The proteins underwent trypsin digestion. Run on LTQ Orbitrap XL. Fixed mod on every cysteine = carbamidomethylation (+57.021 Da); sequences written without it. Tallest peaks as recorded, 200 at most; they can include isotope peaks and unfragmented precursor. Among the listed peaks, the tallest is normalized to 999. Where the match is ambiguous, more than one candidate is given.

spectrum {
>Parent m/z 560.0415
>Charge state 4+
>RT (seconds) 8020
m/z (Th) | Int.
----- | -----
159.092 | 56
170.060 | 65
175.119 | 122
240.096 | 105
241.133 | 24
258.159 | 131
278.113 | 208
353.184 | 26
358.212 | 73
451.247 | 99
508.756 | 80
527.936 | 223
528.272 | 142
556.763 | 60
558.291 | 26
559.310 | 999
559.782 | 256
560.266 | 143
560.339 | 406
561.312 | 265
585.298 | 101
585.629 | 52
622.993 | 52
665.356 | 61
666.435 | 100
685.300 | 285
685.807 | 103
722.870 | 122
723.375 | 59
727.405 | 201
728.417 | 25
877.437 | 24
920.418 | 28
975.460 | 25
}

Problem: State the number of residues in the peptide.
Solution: Residue count: 20.

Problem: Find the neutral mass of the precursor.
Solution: Multiplying (m/z − 1.00728) by 4 gives a neutral mass of 2236.137 Da.

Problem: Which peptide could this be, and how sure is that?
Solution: EQLLTAHDTLVDADEAAIRR
Confidence in the match: 99%
Alternatives: none

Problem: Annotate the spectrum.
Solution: {"175.119": "y1", "240.096": "b2-18", "353.184": "b3-18", "358.212": "y6(2+)", "451.247": "y8(2+)", "508.756": "y9(2+)", "527.936": "y14(3+)", "528.272": "y14(3+) M+1", "558.291": "y10(2+)", "585.298": "y16(3+)", "585.629": "y16(3+) M+1", "622.993": "y17(3+)", "665.356": "y12(2+)", "722.870": "y13(2+)", "723.375": "y13(2+) M+1", "877.437": "y16(2+)"}